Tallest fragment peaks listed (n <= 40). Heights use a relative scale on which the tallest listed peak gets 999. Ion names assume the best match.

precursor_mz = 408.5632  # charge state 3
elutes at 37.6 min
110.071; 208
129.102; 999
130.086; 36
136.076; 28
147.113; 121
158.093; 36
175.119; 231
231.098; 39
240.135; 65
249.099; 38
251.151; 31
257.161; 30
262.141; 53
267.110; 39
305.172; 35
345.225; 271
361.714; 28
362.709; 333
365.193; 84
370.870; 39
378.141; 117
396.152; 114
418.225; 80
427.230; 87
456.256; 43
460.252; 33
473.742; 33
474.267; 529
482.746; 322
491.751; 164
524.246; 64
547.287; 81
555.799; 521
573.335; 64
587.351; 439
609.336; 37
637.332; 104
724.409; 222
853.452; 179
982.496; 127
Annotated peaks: 474.267 (y4) | 555.799 (y9²⁺) | 587.351 (y5) | 362.709 (y6²⁺) | 482.746 (y8-H2O²⁺) | 345.225 (y3) | 175.119 (y1) | 724.409 (y6) | 110.071 (Imm-H) | 853.452 (y7) | 491.751 (y8²⁺) | 982.496 (y8) | 378.141 (int(EEH-H2O)) | 396.152 (int(EEH)) | 637.332 (b5) | 427.230 (y7²⁺) | 547.287 (y9-NH3²⁺) | 418.225 (y7-H2O²⁺) | 524.246 (int(KEEH)) | 456.256 (y4-H2O) | 267.110 (int(EH)) | 370.870 (y9³⁺) | 249.099 (int(EH-H2O)) | 609.336 (a5) | 158.093 (y1-NH3) | 251.151 (int(HL)) | 257.161 (y2-NH3)
Assignment: LKEEHLEAVR
Assignment confidence: very high
Formula: C53H90N16O17 | Error: +0.6 ppm | Cleavages seen: 8 of 9 | Precursor neutral mass: 1222.668 Da

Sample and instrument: The digestion used trypsin. The spectra come from Orbitrap Exploris 480, and fragmentation was by HCD.